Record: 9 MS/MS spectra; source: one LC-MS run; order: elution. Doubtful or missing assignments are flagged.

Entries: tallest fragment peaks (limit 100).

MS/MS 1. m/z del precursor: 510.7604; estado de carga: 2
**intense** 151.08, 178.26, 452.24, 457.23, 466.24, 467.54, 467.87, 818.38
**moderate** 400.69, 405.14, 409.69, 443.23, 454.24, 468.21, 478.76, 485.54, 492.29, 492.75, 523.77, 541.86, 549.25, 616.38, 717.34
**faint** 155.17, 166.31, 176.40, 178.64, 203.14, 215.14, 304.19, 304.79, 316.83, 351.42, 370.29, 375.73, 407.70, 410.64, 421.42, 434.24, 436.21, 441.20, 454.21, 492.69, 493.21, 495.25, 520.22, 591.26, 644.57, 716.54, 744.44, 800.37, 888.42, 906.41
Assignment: M(ox)EQGRVTIA
Estimated probability: 99%
Competing matches: none in contention
Protein: DNA replication licensing factor MCM3 (MCM3, P25205); Neutral mass: 1019.506 Da
What each peak is: 203.14 (y2) | 304.19 (y3) | 400.69 (b7-H2O++) | 405.14 (b3) | 409.69 (b7++) | 457.23 (b8-H2O++) | 466.24 (b8++) | 478.76 (precursor-CH4SO++) | 616.38 (y6) | 717.34 (b6) | 744.44 (y7) | 800.37 (b7-H2O) | 818.38 (b7)

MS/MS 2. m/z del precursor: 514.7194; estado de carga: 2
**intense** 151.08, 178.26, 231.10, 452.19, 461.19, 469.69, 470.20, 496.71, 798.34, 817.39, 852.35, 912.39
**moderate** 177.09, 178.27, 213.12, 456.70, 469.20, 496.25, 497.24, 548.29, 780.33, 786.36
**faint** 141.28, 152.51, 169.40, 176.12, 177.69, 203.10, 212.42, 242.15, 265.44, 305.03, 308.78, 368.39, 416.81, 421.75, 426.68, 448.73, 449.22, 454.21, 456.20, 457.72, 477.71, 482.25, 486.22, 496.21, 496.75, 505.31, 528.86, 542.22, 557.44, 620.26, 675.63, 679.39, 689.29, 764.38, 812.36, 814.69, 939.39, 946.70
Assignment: TESSHFYSA
Estimated probability: 99%
Competing matches: none in contention
Protein: Dual specificity protein phosphatase 16 (DUSP16, Q9BY84); Neutral mass: 1027.424 Da
What each peak is: 177.09 (y2) | 203.10 (a2) | 231.10 (b2) | 426.68 (b7++) | 461.19 (b8-H2O++) | 470.20 (b8++) | 542.22 (b5) | 689.29 (b6) | 780.33 (y7-H2O) | 798.34 (y7) | 852.35 (b7) | 939.39 (b8)

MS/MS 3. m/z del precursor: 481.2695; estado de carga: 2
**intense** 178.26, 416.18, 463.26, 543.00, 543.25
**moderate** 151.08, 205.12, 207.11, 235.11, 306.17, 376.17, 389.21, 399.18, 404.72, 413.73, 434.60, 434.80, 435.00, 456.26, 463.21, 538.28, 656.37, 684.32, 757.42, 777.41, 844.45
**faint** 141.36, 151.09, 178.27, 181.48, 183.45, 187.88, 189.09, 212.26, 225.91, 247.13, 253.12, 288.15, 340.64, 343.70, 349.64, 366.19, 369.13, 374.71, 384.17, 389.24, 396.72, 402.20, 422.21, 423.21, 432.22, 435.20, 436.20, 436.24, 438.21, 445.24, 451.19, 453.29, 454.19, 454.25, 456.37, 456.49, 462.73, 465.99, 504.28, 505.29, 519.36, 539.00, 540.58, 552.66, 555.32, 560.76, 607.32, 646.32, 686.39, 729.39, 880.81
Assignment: AIDRVTTSV
Estimated probability: 99%
Competing matches: none in contention
Protein: Leucine-rich repeat-containing protein 1 (LRRC1, Q9BTT6); Neutral mass: 960.524 Da
What each peak is: 205.12 (y2) | 288.15 (y3-H2O) | 306.17 (y3) | 389.21 (y7++) | 413.73 (b8-H2O++) | 456.26 (b4) | 555.32 (b5) | 656.37 (b6) | 757.42 (b7) | 777.41 (y7) | 844.45 (b8)

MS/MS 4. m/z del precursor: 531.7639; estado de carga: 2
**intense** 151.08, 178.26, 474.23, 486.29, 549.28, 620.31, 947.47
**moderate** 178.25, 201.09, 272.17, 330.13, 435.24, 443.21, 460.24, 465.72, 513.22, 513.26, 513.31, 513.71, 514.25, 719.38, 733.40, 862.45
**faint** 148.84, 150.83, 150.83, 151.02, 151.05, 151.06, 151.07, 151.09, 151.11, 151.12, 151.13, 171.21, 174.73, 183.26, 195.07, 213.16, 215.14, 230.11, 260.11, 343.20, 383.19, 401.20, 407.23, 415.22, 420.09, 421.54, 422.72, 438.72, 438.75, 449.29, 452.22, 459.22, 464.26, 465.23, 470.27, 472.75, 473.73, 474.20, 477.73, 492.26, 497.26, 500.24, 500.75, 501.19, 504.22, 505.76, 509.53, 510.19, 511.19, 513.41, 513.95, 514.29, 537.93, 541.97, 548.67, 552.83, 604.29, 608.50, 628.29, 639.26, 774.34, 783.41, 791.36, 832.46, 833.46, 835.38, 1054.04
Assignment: AEEIANYRP
Estimated probability: 99%
Competing matches: none in contention
Protein: Spectrin beta chain, non-erythrocytic 1 (SPTBN1, Q01082); Neutral mass: 1061.513 Da
What each peak is: 201.09 (b2) | 272.17 (y2) | 330.13 (b3) | 415.22 (a4) | 422.72 (y7-H2O++) | 435.24 (y3) | 443.21 (b4) | 465.23 (b8-H2O++) | 465.72 (b8-NH3++) | 474.23 (b8++) | 514.25 (b5) | 549.28 (y4) | 620.31 (y5) | 628.29 (b6) | 733.40 (y6) | 774.34 (b7-NH3) | 791.36 (b7) | 862.45 (y7) | 947.47 (b8)

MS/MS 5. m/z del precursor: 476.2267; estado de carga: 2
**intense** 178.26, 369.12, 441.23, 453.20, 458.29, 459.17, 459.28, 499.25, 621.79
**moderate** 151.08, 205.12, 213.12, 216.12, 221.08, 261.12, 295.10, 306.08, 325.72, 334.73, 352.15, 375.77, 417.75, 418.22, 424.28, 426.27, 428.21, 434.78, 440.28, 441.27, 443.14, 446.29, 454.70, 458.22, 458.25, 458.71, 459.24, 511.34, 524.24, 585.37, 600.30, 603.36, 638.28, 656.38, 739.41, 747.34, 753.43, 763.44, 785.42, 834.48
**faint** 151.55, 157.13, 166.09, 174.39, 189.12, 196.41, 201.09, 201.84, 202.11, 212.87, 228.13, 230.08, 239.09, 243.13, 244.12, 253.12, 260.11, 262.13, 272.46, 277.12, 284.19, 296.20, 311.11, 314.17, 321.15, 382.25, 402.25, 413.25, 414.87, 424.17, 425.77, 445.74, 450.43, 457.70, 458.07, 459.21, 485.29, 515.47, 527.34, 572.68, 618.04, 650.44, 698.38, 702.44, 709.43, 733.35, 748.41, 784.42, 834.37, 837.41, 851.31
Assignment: AEINATM(ox)SV
Estimated probability: 90%
Competing matches: none in contention
Protein: Septin-11 (SEPTIN11, Q9NVA2); Neutral mass: 950.439 Da
What each peak is: 201.09 (b2) | 205.12 (y2) | 314.17 (b3) | 352.15 (y3) | 428.21 (b4) | 453.20 (y4) | 499.25 (b5) | 524.24 (y5) | 600.30 (b6) | 638.28 (y6) | 733.35 (y7-H2O) | 747.34 (b7) | 834.37 (b8)

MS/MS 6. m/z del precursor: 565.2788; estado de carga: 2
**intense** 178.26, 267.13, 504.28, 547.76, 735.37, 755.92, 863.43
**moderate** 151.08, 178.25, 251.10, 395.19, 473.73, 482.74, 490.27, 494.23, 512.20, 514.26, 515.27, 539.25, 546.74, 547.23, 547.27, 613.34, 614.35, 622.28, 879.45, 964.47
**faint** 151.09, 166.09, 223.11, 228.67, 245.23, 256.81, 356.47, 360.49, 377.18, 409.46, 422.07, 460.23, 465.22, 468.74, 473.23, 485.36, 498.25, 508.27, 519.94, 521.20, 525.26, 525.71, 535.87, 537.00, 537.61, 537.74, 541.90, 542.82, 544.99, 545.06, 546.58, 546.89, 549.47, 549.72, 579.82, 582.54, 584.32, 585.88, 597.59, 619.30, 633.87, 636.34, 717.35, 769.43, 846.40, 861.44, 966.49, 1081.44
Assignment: YSKDQLQTF
Estimated probability: 99%
Competing matches: none in contention
Neutral mass: 1128.543 Da
What each peak is: 166.09 (y1) | 223.11 (a2) | 251.10 (b2) | 267.13 (y2) | 377.18 (y3-H2O) | 395.19 (y3) | 473.73 (b8-H2O++) | 482.74 (b8++) | 490.27 (y4-H2O) | 494.23 (b4) | 508.27 (y4) | 622.28 (b5) | 636.34 (y5) | 717.35 (b6-H2O) | 735.37 (b6) | 846.40 (b7-NH3) | 861.44 (y7-H2O) | 863.43 (b7) | 879.45 (y7) | 964.47 (b8) | 966.49 (y8)

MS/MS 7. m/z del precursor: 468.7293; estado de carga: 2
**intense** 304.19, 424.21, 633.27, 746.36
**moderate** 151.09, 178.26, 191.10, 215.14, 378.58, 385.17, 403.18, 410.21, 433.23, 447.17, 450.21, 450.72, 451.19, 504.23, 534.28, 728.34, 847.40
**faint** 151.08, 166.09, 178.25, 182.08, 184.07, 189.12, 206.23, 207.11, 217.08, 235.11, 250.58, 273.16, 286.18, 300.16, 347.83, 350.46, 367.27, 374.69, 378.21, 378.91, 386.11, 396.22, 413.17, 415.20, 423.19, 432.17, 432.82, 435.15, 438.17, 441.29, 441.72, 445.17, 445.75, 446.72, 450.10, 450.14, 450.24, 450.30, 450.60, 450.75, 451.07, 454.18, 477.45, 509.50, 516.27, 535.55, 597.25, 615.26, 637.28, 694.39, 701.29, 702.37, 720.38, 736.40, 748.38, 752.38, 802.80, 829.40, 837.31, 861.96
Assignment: SESVTEITA
Estimated probability: 99%
Competing matches: none in contention
Protein: Fibronectin (FN1, P02751); Neutral mass: 935.444 Da
What each peak is: 191.10 (y2) | 215.14 (int. IT) | 217.08 (b2) | 286.18 (y3-H2O) | 304.19 (y3) | 385.17 (b4-H2O) | 403.18 (b4) | 433.23 (y4) | 504.23 (b5) | 516.27 (y5-H2O) | 534.28 (y5) | 615.26 (b6-H2O) | 633.27 (b6) | 702.37 (y7-H2O) | 720.38 (y7) | 728.34 (b7-H2O) | 746.36 (b7) | 829.40 (b8-H2O) | 847.40 (b8)

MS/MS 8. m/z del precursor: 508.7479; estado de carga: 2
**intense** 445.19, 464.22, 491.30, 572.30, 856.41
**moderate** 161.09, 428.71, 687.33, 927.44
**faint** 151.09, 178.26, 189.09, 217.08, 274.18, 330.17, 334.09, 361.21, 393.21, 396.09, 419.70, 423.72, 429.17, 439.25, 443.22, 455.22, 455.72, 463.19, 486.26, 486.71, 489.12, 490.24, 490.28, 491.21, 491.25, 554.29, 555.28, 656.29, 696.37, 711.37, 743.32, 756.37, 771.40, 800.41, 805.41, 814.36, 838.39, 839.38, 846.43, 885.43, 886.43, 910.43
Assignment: SEIDPNSIAA
Estimated probability: 99%
Competing matches: none in contention
Protein: E3 ubiquitin-protein ligase PDZRN3 (PDZRN3, Q9UPQ7); Neutral mass: 1015.481 Da
What each peak is: 161.09 (y2) | 189.09 (a2) | 217.08 (b2) | 274.18 (y3) | 330.17 (b3) | 361.21 (y4) | 445.19 (b4) | 554.29 (y6-H2O) | 555.28 (y6-NH3) | 572.30 (y6) | 656.29 (b6) | 687.33 (y7) | 743.32 (b7) | 800.41 (y8) | 838.39 (b8-H2O) | 839.38 (b8-NH3) | 856.41 (b8) | 927.44 (b9)

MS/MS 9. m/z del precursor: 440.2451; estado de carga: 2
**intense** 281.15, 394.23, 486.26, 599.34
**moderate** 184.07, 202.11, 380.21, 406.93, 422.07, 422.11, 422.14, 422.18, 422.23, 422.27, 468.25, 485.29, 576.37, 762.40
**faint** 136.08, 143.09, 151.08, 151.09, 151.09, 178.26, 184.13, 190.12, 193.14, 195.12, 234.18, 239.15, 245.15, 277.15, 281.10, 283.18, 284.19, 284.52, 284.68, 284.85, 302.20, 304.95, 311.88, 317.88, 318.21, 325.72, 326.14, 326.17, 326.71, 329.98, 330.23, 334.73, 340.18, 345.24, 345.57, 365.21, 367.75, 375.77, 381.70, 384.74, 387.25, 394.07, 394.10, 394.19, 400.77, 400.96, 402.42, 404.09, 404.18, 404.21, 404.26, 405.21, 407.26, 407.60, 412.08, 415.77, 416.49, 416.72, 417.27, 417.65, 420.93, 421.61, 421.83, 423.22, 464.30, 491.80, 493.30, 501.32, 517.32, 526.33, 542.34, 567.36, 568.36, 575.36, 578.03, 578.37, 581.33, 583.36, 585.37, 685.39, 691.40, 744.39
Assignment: TSPTVLYV
Estimated probability: 75%
Competing matches: DLASVIYV, 15%
Different peptides fit this precursor.
Neutral mass: 878.476 Da
What each peak is (first sequence): 136.08 (immonium Y) | 277.15 (int. LY) | 281.15 (y2) | 394.23 (y3) | 468.25 (b5-H2O) | 486.26 (b5) | 493.30 (y4) | 581.33 (b6-H2O) | 599.34 (b6) | 691.40 (y6) | 744.39 (b7-H2O) | 762.40 (b7)

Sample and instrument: Taxonomy: Homo sapiens. Conditions of this sample: material: brain tumor tissue; clinical group: medulloblastoma; extract: HLA class I immunoprecipitation (W6/32). Digestion: none; peptides measured without protease treatment. Fragmentation by CID; spectra measured on Orbitrap Fusion Lumos.